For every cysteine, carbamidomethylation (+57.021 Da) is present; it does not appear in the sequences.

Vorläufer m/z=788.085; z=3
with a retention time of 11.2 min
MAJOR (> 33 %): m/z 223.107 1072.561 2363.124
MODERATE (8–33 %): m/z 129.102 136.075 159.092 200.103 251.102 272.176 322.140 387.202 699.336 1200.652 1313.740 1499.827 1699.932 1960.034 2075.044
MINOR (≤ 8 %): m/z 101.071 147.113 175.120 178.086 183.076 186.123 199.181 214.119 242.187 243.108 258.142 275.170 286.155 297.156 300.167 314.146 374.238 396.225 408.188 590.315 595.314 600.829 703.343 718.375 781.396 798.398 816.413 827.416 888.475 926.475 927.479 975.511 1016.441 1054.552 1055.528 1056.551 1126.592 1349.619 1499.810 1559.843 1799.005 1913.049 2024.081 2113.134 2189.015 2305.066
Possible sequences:
1) SYAQNVTVWIKPSGLQTDVQK 99%
Molecular formula: C106H168N28O33
Intensity explained: 62%
Backbone bonds with an ion: 16 of 20
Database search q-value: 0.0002
Neutral mass: 2361.233 Da
Peak identities:
1072.56 → y10
223.11 → a2
251.10 → b2
1200.65 → y11
129.10 → y1-H2O
136.08 → immonium Y
1699.93 → y15
159.09 → immonium W
200.10 → internal AQ
387.20 → internal TVW
1313.74 → y12
1499.83 → y13
322.14 → b3
600.83 → y11 2+
975.51 → y9
258.14 → y2-NH3
1913.05 → y17
314.15 → internal AQN
374.24 → y3
275.17 → y2
101.07 → immonium Q
186.12 → internal NV-CO
1054.55 → y10-H2O
590.32 → y5
214.12 → internal NV
888.48 → y8
286.16 → internal VW
1055.53 → y10-NH3
2024.08 → y18-NH3
243.11 → internal QN
242.19 → internal IK
1799.01 → y16
147.11 → y1
718.38 → y6

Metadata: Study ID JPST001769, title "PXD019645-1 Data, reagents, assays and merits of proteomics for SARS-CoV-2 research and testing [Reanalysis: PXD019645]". Digested with trypsin. The peptides were measured on Orbitrap Fusion Lumos.